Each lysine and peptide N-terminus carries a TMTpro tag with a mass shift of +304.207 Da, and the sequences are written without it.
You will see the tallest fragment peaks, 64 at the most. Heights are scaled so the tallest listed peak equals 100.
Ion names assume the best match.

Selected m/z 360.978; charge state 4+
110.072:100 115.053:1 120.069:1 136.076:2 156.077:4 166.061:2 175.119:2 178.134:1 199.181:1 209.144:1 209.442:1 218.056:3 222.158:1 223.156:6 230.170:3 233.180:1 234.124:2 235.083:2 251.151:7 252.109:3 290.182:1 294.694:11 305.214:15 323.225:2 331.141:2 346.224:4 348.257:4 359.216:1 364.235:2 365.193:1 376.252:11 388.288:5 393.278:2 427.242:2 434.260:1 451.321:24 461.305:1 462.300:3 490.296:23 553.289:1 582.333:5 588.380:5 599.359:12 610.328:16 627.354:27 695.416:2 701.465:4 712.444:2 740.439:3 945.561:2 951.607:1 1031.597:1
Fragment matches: y1 +K at 451.321, y2 +H at 588.380, y2 2+ at 294.694, y3 +L at 701.465, y5 +HI at 951.607, b1 +A at 376.252, b2 +N at 490.296, b3 +H at 627.354, b4 +I at 740.439, b3-NH3 at 610.328, a1 at 348.257, a2 at 462.300, a3 at 599.359, a4 at 712.444, int(HI-CO) at 223.156, int(HI) at 251.151, int(NH) at 252.109, int(HIL) at 364.235, int(NHI) at 365.193, Imm-H at 110.072, cleaved tag at 305.214
Potential peptides:
1. ANHILHK 0.99
Theoretical neutral mass: 1439.8858 Da
Share of listed intensity explained: 81%
Bonds covered: 6 of 6
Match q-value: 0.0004
Protein match: Protein FAN (NSMAF, Q92636)
Position in protein: 38-44
Protein's organism: Homo sapiens
Measured neutral mass: 1439.883 Da
Order not shown by the fragments: none

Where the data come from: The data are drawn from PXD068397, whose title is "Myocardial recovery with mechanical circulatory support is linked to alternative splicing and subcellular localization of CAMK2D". The sample material stems from Homo sapiens. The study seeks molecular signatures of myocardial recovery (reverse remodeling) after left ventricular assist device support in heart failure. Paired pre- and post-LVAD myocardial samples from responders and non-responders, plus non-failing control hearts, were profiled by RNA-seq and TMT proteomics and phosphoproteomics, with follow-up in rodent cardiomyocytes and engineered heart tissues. The digestion used trypsin. Spectra were acquired on Q Exactive HF-X. Fragment peaks have been charge-reduced to 1+ wherever their charge could be determined.